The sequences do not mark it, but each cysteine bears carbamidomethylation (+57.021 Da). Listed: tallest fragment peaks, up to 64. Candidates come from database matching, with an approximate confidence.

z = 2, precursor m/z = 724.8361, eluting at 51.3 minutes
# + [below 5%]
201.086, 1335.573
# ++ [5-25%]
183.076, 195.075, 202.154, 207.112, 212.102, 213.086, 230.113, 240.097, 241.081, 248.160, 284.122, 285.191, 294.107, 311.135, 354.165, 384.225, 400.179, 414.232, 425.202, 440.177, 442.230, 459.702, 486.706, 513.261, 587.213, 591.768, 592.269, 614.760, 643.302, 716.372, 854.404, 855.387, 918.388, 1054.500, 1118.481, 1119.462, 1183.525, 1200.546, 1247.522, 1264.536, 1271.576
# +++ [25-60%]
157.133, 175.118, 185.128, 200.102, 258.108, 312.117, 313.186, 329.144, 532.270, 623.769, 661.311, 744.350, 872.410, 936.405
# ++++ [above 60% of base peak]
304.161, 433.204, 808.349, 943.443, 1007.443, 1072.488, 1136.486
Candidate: LAQEAQM(ox)EVEER
P(correct): 0.99
Share of listed intensity explained: 84%
Backbone bonds with an ion: 11 of 11
From protein: Probable branched-chain-amino-acid aminotransferase (SPO3604, Q5LMF9)
Taxon: Ruegeria pomeroyi
Neutral mass: 1447.658 Da
Stretches of unproven order: none
Fragment annotation: y1 +R at 175.12; y2 +E at 304.16; y3 +E at 433.20; y4 +V at 532.27; y5 +E at 661.31; y6 +M(ox) at 808.35; y7 +Q at 936.41; y8 +A at 1007.44; y9 +E at 1136.49; y10 +Q at 1264.54; y11 +A at 1335.57; b2 +LA at 185.13; b3 +Q at 313.19; b4 +E at 442.23; b5 +A at 513.26; y5-H2O at 643.30; y6-CH4SO at 744.35; y7-CH4SO at 872.41; y7-H2O at 918.39; y7-H2O++ at 459.70; y8-CH4SO at 943.44; y9-CH4SO at 1072.49; y9-H2O at 1118.48; y9-NH3 at 1119.46; y10-CH4SO at 1200.55; y10-NH3 at 1247.52; y10-H2O++ at 623.77; y11-CH4SO at 1271.58; b4-NH3 at 425.20; a2 at 157.13; a3 at 285.19; a4 at 414.23; int EA-H2O at 183.08; int AQ at 200.10; int EA at 201.09; int QE-CO at 230.11; int QE-H2O at 240.10; int QE at 258.11; int AQE-H2O at 311.14; int AQE at 329.14; int AQEA at 400.18

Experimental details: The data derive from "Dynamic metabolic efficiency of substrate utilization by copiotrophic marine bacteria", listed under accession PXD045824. Species in the dataset: Alteromonas macleodii and Ruegeria pomeroyi DSS-3. Sample details: strain: DSS-3; material: cells; medium: acetate. Proteolysis: trypsin. Acquisition was done on Orbitrap Fusion.